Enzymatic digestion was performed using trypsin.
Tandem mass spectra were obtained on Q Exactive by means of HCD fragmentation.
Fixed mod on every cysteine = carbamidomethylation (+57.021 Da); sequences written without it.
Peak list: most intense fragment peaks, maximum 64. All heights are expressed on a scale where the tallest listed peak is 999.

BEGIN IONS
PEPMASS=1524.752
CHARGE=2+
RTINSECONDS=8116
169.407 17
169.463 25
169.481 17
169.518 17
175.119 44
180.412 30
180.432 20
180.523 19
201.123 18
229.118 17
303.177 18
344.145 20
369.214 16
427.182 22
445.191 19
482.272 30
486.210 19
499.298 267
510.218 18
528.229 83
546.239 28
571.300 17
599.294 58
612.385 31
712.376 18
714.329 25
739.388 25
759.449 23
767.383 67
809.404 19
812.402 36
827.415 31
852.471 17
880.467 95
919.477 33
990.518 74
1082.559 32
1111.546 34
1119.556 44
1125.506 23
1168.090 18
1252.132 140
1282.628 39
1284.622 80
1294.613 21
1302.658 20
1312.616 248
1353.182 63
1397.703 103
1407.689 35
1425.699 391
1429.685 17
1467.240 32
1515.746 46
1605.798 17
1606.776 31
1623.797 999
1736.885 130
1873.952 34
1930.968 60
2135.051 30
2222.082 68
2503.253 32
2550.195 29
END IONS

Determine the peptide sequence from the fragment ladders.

Precursor: m/z 1524.752; charge: 2+; neutral mass: 3047.489 Da.

y ions in order from the C-terminus, measured from water plus a proton (19.018):
y1 175.119: +156.101 = R
y2 303.177: +128.058 = Q
y4 499.298: +196.121 = a gap that could be P + V
y5 612.385: +113.087 = L/I
y6 759.449: +147.064 = F
y7 919.477: +160.028 = C(+57.02)
y8 990.518: +71.041 = A
y9 1119.556: +129.038 = E
y10 1282.628: +163.072 = Y
y11 1429.685: +147.057 = F
y13 1623.797: +194.112 = possibly P + P
y14 1736.885: +113.088 = L/I
y15 1873.952: +137.067 = H
y16 1930.968: +57.016 = G
y18 2135.051: +204.083 = a gap that could be F + G
y19 2222.082: +87.031 = S
y ion 2503.253: +281.171 = residues left unassigned
Spacing between the final y ion and MH+: 545.24 = residues left unassigned

b ions, from the N-terminus, starting at a proton (1.007):
b2 229.118: +228.111 = a gap that could be D + L/I, or E + V, or M + P
b3 344.145: +115.027 = D
b4 445.191: +101.046 = T
b5 546.239: +101.048 = T
b7 714.329: +168.090 = a gap that could be A + P
b8 827.415: +113.086 = L/I
b ion 1312.616: +485.201 = residues left unassigned
b ion 1425.699: +113.083 = L/I
b ion 2550.195: +1124.496 = residues left unassigned

From these steps alone: {228.111}DTT{168.090}LS{204.083}GHL{194.112}FYEACFL{196.121}QR. Any L could be I.

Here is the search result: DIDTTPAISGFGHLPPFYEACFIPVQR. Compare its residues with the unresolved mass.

DI accounts for the 228.111 gap (calc. 228.111).
PA accounts for the 168.090 gap (calc. 168.090).
GF accounts for the 204.083 gap (calc. 204.090).
PP accounts for the 194.112 gap (calc. 194.106).
PV accounts for the 196.121 gap (calc. 196.121).
The whole peptide comes to 3047.485 Da, against 3047.489 measured.

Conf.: 99%
Matched peaks:
y1: 175.119
a2: 201.123
b2: 229.118
y2: 303.177
b3: 344.145
PAIS internal: 369.214
b4-H2O: 427.182
b4: 445.191
y4-NH3: 482.272
y4: 499.298
b5-H2O: 528.229
b5: 546.239
y5: 612.385
b7: 714.329
y6: 759.449
b8-H2O: 809.404
y13++: 812.402
b8: 827.415
y7: 919.477
y8: 990.518
y19++: 1111.546
y9: 1119.556
y20++: 1168.090
y22++: 1252.132
y10: 1282.628
a13: 1284.622
b13-H2O: 1294.613
y23++: 1302.658
b13: 1312.616
y24++: 1353.182
a14: 1397.703
b14-H2O: 1407.689
b14: 1425.699
y11: 1429.685
y26++: 1467.240
parent-H2O++: 1515.746
y13-H2O: 1605.798
y13-NH3: 1606.776
y13: 1623.797
y14: 1736.885
y15: 1873.952
y16: 1930.968
y18: 2135.051
y19: 2222.082
y22: 2503.253
b23: 2550.195